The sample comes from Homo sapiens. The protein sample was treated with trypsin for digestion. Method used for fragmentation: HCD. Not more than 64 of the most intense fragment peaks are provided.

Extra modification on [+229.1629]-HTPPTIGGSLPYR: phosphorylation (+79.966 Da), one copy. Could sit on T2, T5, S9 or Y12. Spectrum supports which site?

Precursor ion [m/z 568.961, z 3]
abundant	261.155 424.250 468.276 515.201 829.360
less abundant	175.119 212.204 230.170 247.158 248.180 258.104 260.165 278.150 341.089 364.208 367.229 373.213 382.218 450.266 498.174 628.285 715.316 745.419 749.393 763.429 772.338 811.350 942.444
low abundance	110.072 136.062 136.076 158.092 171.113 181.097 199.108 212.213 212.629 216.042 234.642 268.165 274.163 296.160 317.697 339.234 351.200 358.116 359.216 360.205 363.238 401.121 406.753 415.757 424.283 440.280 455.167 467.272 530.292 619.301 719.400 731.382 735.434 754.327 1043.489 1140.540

y3++ at 258.104, y3 at 515.201 and y4 at 628.285 can be explained by Y12 but not by S9. The observation of y3 at 515.201, y6 at 772.338 and y7 at 829.360 is consistent with Y12 and inconsistent with T5. ion(s): b2 at 468.276, y3 at 515.201 and y7 at 829.360 | fits: Y12 | does not fit: T2. It sits on Y12: [+229.1629]-HTPPTIGGSLPY[+79.9663]R.

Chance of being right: 0.99
Fragment ions:
y7 829.360
b2 468.276
y3 515.201
b5-H2O++ 373.213
y3-NH3 498.174
b1 367.229
y6 772.338
y1 175.119
b5-H2O 745.419
b5 763.429
y8 942.444
int. TPP-H2O 278.150
whole tag 230.170
b2-H2O 450.266
b5++ 382.218
y5 715.316
y4 628.285
int. PY[+79.9663] 341.089
y3++ 258.104
y7-H2O 811.350
y9 1043.489
int. IG 171.113
immonium H 110.072
a2 440.280
int. TPP 296.160
b2++ 234.642
y11++ 619.301
b3-H2O++ 274.163
int. TP 199.108
b7++ 467.272
immonium Y 136.076
a5 735.434
a1 339.234
y1-NH3 158.092
y10 1140.540
y2-NH3 401.121
int. TP-H2O 181.097
b9-H2O++ 530.292
y6-H2O 754.327
immonium Y(ph) 216.042